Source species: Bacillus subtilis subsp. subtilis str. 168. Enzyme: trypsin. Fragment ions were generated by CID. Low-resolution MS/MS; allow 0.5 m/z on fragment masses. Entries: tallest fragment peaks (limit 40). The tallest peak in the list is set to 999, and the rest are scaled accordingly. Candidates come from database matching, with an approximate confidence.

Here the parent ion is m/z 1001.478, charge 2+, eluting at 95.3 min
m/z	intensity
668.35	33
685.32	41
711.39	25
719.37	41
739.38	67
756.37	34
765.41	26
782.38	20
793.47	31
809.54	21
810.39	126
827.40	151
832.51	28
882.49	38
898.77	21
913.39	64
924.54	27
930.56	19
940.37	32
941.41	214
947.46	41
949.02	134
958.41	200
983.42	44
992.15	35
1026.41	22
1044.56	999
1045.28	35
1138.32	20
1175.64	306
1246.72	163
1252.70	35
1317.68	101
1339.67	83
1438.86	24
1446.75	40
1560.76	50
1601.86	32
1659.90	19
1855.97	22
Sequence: [Carbamidomethyl]-GEVVNEAAMPDLTDDQLK (prob. 55%) / GE[Carbamidomethyl]VVNEAAMPDLTDDQLK (prob. 10%) / none of these (prob. 35%)
The peaks do not settle the modification site.
Observed mass: 2000.941 Da
Peaks accounted for (best match): 668.35 is b6-NH3 | 685.32 is b6 | 719.37 is y6 | 739.38 is b7-NH3 | 756.37 is b7 | 809.54 is b8-H2O | 810.39 is b8-NH3 | 827.40 is b8 | 832.51 is y7 | 940.37 is b9-H2O | 941.41 is b9-NH3 | 947.46 is y8 | 958.41 is b9 | 1044.56 is y9 | 1175.64 is y10 | 1246.72 is y11 | 1317.68 is y12 | 1446.75 is y13 | 1560.76 is y14 | 1659.90 is y15 | 1855.97 is b17